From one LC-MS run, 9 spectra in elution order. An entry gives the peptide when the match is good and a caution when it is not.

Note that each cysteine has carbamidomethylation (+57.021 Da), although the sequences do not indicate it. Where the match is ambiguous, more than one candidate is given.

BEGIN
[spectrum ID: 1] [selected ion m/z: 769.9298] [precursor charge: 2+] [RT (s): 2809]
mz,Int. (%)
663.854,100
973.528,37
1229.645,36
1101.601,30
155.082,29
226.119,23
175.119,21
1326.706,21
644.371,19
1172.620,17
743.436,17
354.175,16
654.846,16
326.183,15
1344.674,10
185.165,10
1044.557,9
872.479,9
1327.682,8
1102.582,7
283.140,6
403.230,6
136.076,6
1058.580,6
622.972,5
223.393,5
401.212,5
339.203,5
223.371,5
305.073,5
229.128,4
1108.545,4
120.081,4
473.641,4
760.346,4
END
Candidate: LVPGAGATEVQLVER (0.99)
Protein match: T-complex protein 1 subunit theta (SMACR_01988, A0A8S8ZQT0)
Location: 408-422
Taxon: Sordaria macrospora
Precursor neutral mass: 1537.845 Da
Interpreted peaks: 175.119 y1, 403.230 y3, 644.371 y5, 743.436 y6, 872.479 y7, 973.528 y8, 1044.557 y9, 1101.601 y10, 1172.620 y11, 1229.645 y12, 1326.706 y13, 663.854 y13²⁺, 654.846 y13-H2O²⁺, 185.165 a2, 155.082 int PG, 226.119 int PGA, 283.140 int PGAG, 354.175 int PGAGA

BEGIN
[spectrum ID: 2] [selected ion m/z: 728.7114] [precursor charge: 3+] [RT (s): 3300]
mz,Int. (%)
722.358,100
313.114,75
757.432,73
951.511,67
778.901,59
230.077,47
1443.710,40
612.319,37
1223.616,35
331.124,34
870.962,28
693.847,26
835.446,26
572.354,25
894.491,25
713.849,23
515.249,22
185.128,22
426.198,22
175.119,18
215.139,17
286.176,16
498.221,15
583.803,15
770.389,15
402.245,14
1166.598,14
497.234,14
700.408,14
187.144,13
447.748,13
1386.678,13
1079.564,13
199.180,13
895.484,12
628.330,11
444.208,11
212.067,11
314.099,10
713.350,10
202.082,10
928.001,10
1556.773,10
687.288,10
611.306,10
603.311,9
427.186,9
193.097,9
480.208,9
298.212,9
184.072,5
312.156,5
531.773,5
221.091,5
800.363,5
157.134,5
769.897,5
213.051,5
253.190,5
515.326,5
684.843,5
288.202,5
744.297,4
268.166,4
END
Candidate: NDTLALIGYGSQGHGQGLNLR (0.99)
Protein match: Ketol-acid reductoisomerase, mitochondrial (SMACR_03111, A0A8S8ZUD5)
Location: 82-102
Taxon: Sordaria macrospora
Precursor neutral mass: 2183.112 Da
Interpreted peaks: 175.119 y1, 288.202 y2, 402.245 y3, 515.326 y4, 572.354 y5, 700.408 y6, 757.432 y7, 894.491 y8, 447.748 y8²⁺, 951.511 y9, 1079.564 y10, 1166.598 y11, 583.803 y11²⁺, 1223.616 y12, 612.319 y12²⁺, 1386.678 y13, 693.847 y13²⁺, 1443.710 y14, 722.358 y14²⁺, 1556.773 y15, 778.901 y15²⁺, 835.446 y16²⁺, 870.962 y17²⁺, 230.077 b2, 331.124 b3, 444.208 b4, 515.249 b5, 628.330 b6, 531.773 y10-NH3²⁺, 603.311 y12-H2O²⁺, 684.843 y13-H2O²⁺, 713.350 y14-H2O²⁺, 713.849 y14-NH3²⁺, 769.897 y15-H2O²⁺, 770.389 y15-NH3²⁺, 212.067 b2-H2O, 213.051 b2-NH3, 313.114 b3-H2O, 314.099 b3-NH3, 426.198 b4-H2O, 427.186 b4-NH3, 497.234 b5-H2O, 498.221 b5-NH3, 611.306 b6-NH3, 202.082 a2, 157.134 int LA-CO, 185.128 int LA, 187.144 int TL-CO, 193.097 int GY-CO, 215.139 int TL, 221.091 int GY, 268.166 int TLA-H2O, 286.176 int TLA, 298.212 int LAL

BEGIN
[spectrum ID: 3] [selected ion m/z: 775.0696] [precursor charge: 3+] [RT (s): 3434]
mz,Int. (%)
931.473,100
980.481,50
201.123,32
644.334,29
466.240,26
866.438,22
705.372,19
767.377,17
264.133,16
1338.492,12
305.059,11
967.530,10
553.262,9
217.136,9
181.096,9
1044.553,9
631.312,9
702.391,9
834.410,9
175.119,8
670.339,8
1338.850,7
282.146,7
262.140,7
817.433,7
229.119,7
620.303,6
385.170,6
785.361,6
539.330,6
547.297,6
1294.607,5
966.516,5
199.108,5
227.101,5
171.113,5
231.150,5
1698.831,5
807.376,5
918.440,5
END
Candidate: KFGATDFVNPTTLPEGTSVVDK (0.90)
Protein match: S-(hydroxymethyl)glutathione dehydrogenase (SMACR_06557, A0A8S8ZYN4)
Location: 237-258
Taxon: Sordaria macrospora
Precursor neutral mass: 2322.187 Da
Interpreted peaks: 262.140 y2, 705.372 y7, 834.410 y8, 931.473 y9, 466.240 y9²⁺, 1044.553 y10, 620.303 b6, 767.377 b7, 866.438 b8, 980.481 b9, 631.312 b12-H2O²⁺, 171.113 int PT-CO, 181.096 int PT-H2O, 199.108 int PT, 227.101 int PE, 385.170 int PEGT

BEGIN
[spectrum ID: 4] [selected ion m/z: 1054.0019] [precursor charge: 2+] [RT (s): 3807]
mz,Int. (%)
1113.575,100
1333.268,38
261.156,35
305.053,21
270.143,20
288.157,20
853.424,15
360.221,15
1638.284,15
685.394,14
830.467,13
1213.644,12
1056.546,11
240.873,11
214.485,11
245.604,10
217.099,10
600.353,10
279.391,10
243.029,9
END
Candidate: SVTFANDCVGPEVEEIVNK (0.90)
Protein match: Phosphoglycerate kinase (SMACR_03048, A0A8S8ZW14)
Location: 92-110
Taxon: Sordaria macrospora
Precursor neutral mass: 2105.989 Da
Interpreted peaks: 261.156 y2, 360.221 y3, 830.467 y7, 1056.546 y9, 1113.575 y10, 288.157 b3, 270.143 b3-H2O

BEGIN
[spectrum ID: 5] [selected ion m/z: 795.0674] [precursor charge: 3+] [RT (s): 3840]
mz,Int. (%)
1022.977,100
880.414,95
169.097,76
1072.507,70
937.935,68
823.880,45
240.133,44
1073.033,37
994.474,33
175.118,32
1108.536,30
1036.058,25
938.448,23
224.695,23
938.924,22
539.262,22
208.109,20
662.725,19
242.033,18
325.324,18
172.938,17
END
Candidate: APAVGIDLGTTYSCVGVFREDR (0.90)
Protein match: Heat shock protein 70 (SMACR_08900, A0A8S8ZGZ7)
Location: 2-23
Taxon: Sordaria macrospora
Precursor neutral mass: 2382.180 Da
Interpreted peaks: 175.118 y1, 823.880 y14²⁺, 880.414 y15²⁺, 937.935 y16²⁺, 994.474 y17²⁺, 1022.977 y18²⁺, 1072.507 y19²⁺, 169.097 b2, 240.133 b3

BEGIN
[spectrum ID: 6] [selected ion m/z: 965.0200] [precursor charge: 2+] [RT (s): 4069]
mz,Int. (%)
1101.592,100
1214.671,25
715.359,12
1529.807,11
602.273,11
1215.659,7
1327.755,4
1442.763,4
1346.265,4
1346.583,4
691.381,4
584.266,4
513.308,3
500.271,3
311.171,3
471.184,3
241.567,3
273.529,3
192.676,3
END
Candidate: ISQASDIIPALEISSQTR (0.90)
Protein match: Heat shock protein 60 (SMACR_02337, A0A8S8ZTK5)
Location: 250-267
Taxon: Sordaria macrospora
Precursor neutral mass: 1928.025 Da
Interpreted peaks: 691.381 y6, 1101.592 y10, 1214.671 y11, 1327.755 y12, 1442.763 y13, 1529.807 y14, 602.273 b6, 715.359 b7, 311.171 b3-H2O, 584.266 b6-H2O

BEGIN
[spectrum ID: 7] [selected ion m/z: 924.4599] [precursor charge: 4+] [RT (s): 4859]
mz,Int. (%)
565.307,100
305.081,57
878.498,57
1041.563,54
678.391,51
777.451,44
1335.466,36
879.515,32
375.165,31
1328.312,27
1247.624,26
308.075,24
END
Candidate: NPYPNVDAHSGVLLQHYGLTEANYYTVLFGVSR (0.60)
Precursor neutral mass: 3693.810 Da
Interpreted peaks: 565.307 y5, 678.391 y6, 777.451 y7, 878.498 y8, 1041.563 y9, 375.165 b3

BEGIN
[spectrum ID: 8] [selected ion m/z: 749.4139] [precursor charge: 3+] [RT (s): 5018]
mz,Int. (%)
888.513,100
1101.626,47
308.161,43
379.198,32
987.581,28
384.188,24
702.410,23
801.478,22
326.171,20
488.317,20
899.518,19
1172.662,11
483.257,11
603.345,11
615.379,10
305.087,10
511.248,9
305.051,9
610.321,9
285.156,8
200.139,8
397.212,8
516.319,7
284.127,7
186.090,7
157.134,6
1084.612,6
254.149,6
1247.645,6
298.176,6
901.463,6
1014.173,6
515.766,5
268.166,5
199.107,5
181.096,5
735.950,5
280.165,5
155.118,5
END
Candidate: LTGMSMRVPTANVSVVDLTVR (0.90)
Protein match: Glyceraldehyde-3-phosphate dehydrogenase (GPD, Q8WZN0)
Location: 227-247
Taxon: Sordaria macrospora
Precursor neutral mass: 2245.220 Da
Interpreted peaks: 488.317 y4, 603.345 y5, 702.410 y6, 801.478 y7, 888.513 y8, 987.581 y9, 1101.626 y10, 1172.662 y11, 254.149 b3-H2O, 181.096 int PT-H2O, 199.107 int PT, 280.165 int VPT-H2O, 285.156 int ANV, 298.176 int VPT, 384.188 int PTAN, 483.257 int PTANV

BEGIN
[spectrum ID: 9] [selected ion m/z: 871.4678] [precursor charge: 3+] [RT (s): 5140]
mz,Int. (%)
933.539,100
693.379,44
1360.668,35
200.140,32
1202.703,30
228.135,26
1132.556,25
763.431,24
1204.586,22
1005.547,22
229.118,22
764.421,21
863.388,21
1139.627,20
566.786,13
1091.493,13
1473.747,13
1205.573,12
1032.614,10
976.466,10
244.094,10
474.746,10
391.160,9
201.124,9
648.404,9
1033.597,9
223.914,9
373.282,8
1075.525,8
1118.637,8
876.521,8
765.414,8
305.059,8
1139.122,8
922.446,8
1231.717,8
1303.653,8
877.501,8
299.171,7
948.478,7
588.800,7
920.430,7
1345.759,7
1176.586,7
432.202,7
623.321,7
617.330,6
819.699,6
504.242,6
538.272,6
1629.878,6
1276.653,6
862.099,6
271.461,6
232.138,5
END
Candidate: NIAGVETSPVDALNLLQLAPGGHLGR (0.90)
Protein match: Large ribosomal subunit protein uL4 C-terminal domain-containing protein (SMACR_02606, A0A8S9A057)
Location: 226-251
Taxon: Sordaria macrospora
Precursor neutral mass: 2611.382 Da
Interpreted peaks: 232.138 y2, 693.379 y7, 764.421 y8, 877.501 y9, 1005.547 y10, 1118.637 y11, 1231.717 y12, 1345.759 y13, 228.135 b2, 299.171 b3, 200.140 a2

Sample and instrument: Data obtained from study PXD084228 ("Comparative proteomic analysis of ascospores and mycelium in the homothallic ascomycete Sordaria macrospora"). Organism: Sordaria macrospora. Sample conditions: genotype: wild type; medium: SWG medium. Digestion enzyme: trypsin. The peptide ions were fragmented by HCD; the mass spectrometer was Q Exactive HF.